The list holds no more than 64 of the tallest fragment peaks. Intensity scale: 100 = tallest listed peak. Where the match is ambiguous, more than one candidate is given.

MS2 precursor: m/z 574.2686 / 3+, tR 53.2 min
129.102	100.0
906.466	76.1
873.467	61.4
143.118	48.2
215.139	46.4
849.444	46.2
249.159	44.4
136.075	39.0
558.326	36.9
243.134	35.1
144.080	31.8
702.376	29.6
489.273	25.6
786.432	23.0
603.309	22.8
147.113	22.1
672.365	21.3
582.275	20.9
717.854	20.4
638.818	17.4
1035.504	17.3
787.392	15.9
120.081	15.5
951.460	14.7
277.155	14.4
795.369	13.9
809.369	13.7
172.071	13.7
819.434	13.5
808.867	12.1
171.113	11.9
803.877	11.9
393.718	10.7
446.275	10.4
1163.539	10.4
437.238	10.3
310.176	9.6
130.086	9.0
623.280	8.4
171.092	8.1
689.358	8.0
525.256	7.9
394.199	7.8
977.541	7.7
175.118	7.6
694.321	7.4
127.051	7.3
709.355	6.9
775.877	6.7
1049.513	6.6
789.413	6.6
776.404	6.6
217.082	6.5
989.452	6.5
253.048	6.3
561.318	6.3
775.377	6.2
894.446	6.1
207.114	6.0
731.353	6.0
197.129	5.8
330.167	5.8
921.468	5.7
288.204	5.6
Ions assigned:
- y1, 147.113
- y2, 310.176
- y5, 776.404
- y8, 1049.513
- y8 2+, 525.256
- y9, 1163.539
- y9 2+, 582.275
- y10 2+, 638.818
- y12 2+, 717.854
- y13 2+, 775.377
- y14 2+, 803.877
- b2, 172.071
- y1-H2O, 129.102
- y1-NH3, 130.086
- y14-NH3 2+, 795.369
- F immonium, 120.081
- Y immonium, 136.075
- y13 2+ iso1, 775.877
ID: NGDGTINSADRYFYK (99%)
Mods: none
Calculated mass: 1719.7853 Da
Precursor mass error: -0.8 ppm
Backbone bonds with an ion: 9 of 14
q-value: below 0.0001
Another precursor seems to contribute: GIKFVGEEIR (2+), giving b2 171.113, y1 175.118, y2 288.204, b4 446.275, y5 603.309, y6 702.376, y7 849.444, y8 977.541

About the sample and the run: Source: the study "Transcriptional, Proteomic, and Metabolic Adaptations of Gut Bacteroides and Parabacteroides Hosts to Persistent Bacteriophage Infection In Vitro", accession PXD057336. For digestion, trypsin was used. Run on Orbitrap Exploris 480, fragmented with HCD.